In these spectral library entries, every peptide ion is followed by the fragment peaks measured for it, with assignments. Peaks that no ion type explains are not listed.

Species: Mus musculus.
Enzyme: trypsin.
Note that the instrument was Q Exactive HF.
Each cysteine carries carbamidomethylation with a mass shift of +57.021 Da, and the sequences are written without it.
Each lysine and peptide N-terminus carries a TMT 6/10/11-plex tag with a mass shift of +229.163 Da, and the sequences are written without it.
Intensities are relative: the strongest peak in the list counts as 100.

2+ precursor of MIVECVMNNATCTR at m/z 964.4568
133.043/6% (C(cam) immonium)
158.092/7% (y1-NH3)
175.119/19% (y1)
213.160/3% (internal IV)
229.093/3% (internal NN)
230.170/100% (tag ion)
232.111/2% (internal CV-CO)
234.090/3% (internal TC-CO)
244.075/2% (internal TC-H2O)
259.140/6% (y2-NH3)
260.106/2% (internal CV)
262.085/6% (internal TC)
276.167/3% (y2)
290.080/6% (internal EC)
300.130/2% (internal NNA)
333.216/39% (a1)
342.202/2% (internal IVE)
360.134/2% (internal MNN)
361.211/87% (b1)
371.138/2% (internal VEC-H2O)
389.149/9% (internal VEC)
419.170/7% (y3-NH3)
436.197/6% (y3)
446.300/14% (a2)
474.295/49% (b2)
520.218/2% (y4-NH3)
537.245/3% (y4)
545.370/4% (a3)
573.363/23% (b3)
608.281/5% (y5)
702.406/20% (b4)
705.299/2% (y6-NH3)
722.325/2% (y6)
819.340/2% (y7-NH3)
834.440/7% (a5)
836.367/5% (y7)
862.435/14% (b5)
961.505/11% (b6)
967.408/5% (y8)
1066.474/3% (y9)
1092.545/2% (b7)
1226.506/8% (y10)
1355.547/7% (y11)
1454.618/7% (y12)
1455.620/8% (y12+i)
1567.699/6% (y13)
Probability: 99%

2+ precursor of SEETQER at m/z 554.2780
157.109/5% (y1-H2O)
158.093/29% (y1-NH3)
175.119/100% (y1)
212.103/7% (internal TQ-H2O)
230.114/15% (internal TQ)
230.171/54% (tag ion)
240.098/5% (internal QE-H2O)
241.082/14% (internal EE-H2O)
258.109/5% (internal QE)
259.093/9% (internal EE)
287.135/12% (y2-NH3)
289.208/9% (a1)
304.162/9% (y2)
317.203/19% (b1)
415.195/6% (y3-NH3)
418.251/18% (a2)
432.221/8% (y3)
446.246/46% (b2)
516.243/5% (y4-NH3)
533.269/33% (y4)
547.294/27% (a3)
575.289/76% (b3)
648.342/12% (a4)
658.326/16% (b4-H2O)
662.312/18% (y5)
676.336/36% (b4)
776.400/16% (a5)
786.386/5% (b5-H2O)
791.356/7% (y6)
804.396/22% (b5)
Probability: 99%

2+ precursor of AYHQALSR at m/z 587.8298
136.076/6% (Y immonium)
158.093/14% (y1-NH3)
175.119/47% (y1)
230.170/100% (tag ion)
273.212/17% (a1)
301.207/27% (b1)
365.197/29% (b4(2+))
400.716/6% (b5(2+))
436.275/4% (a2)
464.271/11% (b2)
573.335/6% (a3)
601.329/21% (b3)
711.391/4% (y6)
729.388/6% (b4)
874.453/6% (y7)
Probability: 95%

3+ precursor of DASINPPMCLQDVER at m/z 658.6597
158.093/9% (y1-NH3)
175.119/51% (y1)
201.106/12% (internal PM-CO)
229.101/7% (internal PM)
230.170/100% (tag ion)
246.127/9% (internal CL-CO)
274.122/5% (internal CL)
292.078/5% (internal MC)
304.162/5% (y2)
326.153/5% (internal PPM)
345.197/22% (b1)
388.239/10% (a2)
389.131/10% (internal PMC)
403.230/25% (y3)
416.234/29% (b2)
422.240/9% (internal INPP)
475.272/18% (a3)
485.256/18% (b3-H2O)
503.266/73% (b3)
517.208/6% (internal CLQD)
518.257/5% (y4)
588.355/16% (a4)
598.340/6% (b4-H2O)
616.349/26% (b4)
629.290/5% (y5-NH3)
646.316/7% (y5)
702.398/8% (a5)
730.393/38% (b5)
759.399/11% (y6)
919.430/19% (y7)
1050.472/18% (y8)
1147.524/25% (y9)
Probability: 99%

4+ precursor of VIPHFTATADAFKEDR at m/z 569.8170
120.081/44% (F immonium)
145.097/3% (internal TA-CO)
158.093/3% (y1-NH3)
173.092/7% (internal TA)
175.119/37% (y1)
207.124/5% (internal PH-CO)
221.129/2% (internal FT-CO)
230.170/72% (tag ion)
231.113/2% (internal FT-H2O)
235.119/3% (internal PH)
249.124/2% (internal FT)
285.135/5% (internal HF)
290.146/9% (y2)
301.244/14% (a1)
329.239/39% (b1)
338.721/19% (b4(2+))
414.328/8% (a2)
442.323/100% (b2)
487.308/3% (internal KE)
497.780/18% (y6(2+))
539.376/10% (b3)
602.334/2% (internal KED)
641.335/3% (y9(2+))
676.435/8% (b4)
676.855/6% (y10(2+))
727.378/8% (y11(2+))
Probability: 99%